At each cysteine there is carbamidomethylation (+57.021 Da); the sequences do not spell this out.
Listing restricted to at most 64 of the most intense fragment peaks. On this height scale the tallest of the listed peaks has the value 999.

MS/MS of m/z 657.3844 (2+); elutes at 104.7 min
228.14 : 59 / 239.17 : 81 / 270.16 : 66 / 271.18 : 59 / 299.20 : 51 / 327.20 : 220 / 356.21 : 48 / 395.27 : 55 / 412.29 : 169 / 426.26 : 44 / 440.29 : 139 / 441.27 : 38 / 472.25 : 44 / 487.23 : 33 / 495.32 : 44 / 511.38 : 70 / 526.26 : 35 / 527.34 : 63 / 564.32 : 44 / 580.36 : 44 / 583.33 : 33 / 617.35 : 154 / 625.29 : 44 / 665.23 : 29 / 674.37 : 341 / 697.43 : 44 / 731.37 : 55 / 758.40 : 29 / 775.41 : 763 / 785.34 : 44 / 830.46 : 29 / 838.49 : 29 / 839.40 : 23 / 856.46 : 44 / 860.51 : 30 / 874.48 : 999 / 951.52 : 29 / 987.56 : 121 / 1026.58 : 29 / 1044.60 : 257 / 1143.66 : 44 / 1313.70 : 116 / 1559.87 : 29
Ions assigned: 617.35 (y_7), 674.37 (y_8 +G), 775.41 (y_9 +T), 874.48 (y_10 +V), 987.56 (y_11 +I), 1044.60 (y_12 +G), 1143.66 (y_13 +V), 327.20 (b_4), 440.29 (b_5 +I), 697.43 (b_8 +VTG), 472.25 (y_5-NH3), 758.40 (y_9-NH3), 856.46 (y_10-H2O), 1026.58 (y_12-H2O), 951.52 (b_12-H2O)
Candidate sequences:
- GLVGIVTGGASGLGR (confidence 0.99)
Modifications: none; Elemental formula: C56H100N18O18; Calculated monoisotopic mass: 1312.7463 Da; Mass error: +6.0 ppm; Intensity explained: 69%; Order not fixed by the main ion series: G1-L2, G9-R15

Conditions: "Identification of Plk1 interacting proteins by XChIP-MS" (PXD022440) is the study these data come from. The material is from Xenopus laevis. Recorded for this sample: material: chromatin immunoprecipitate from sperm nuclei replicated in egg extract; extract: formaldehyde cross-linked chromatin immunoprecipitation, in-gel tryptic digest. Digestion of the proteins employed trypsin. For these measurements the instrument was TripleTOF 4600.